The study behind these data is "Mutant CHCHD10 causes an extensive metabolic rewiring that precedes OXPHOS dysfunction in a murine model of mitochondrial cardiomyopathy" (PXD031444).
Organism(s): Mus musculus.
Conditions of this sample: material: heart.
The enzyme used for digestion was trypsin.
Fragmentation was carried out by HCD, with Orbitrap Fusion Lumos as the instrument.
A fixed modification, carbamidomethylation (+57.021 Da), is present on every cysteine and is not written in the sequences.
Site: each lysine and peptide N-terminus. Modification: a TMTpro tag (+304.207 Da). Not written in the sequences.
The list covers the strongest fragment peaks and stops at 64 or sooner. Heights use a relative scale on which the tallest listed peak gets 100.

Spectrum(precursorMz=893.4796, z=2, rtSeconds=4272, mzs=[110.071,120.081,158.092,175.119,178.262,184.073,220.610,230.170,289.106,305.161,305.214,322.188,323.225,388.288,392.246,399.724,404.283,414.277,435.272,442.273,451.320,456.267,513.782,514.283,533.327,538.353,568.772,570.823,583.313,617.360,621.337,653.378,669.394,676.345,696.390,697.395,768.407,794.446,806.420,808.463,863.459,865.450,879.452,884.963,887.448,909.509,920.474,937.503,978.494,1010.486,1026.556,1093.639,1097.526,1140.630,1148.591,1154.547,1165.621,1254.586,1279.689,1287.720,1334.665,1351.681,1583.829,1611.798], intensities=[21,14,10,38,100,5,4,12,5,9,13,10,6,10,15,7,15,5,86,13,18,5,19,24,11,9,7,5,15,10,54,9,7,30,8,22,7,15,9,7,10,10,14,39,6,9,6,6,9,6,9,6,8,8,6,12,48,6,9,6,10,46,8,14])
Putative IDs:
- ARFEELN[+0.9840]ADLFR, 99%
Bond coverage: 6 of 11
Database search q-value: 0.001
Neutral mass: 1784.945 Da
Fragment ions: 120.081 -> imm. F, 158.092 -> y1-17, 175.119 -> y1, 305.161 -> y2-17, 305.214 -> cleaved tag, 322.188 -> y2, 435.272 -> y3, 583.313 -> b7(2+), 621.337 -> y5, 676.345 -> b9(2+), 806.420 -> b11(2+), 808.463 -> b4, 884.963 -> prec-17(2+), 909.509 -> a5, 920.474 -> b5-17, 937.503 -> b5, 978.494 -> y8, 1148.591 -> b7-17, 1165.621 -> b7, 1334.665 -> b9-17, 1351.681 -> b9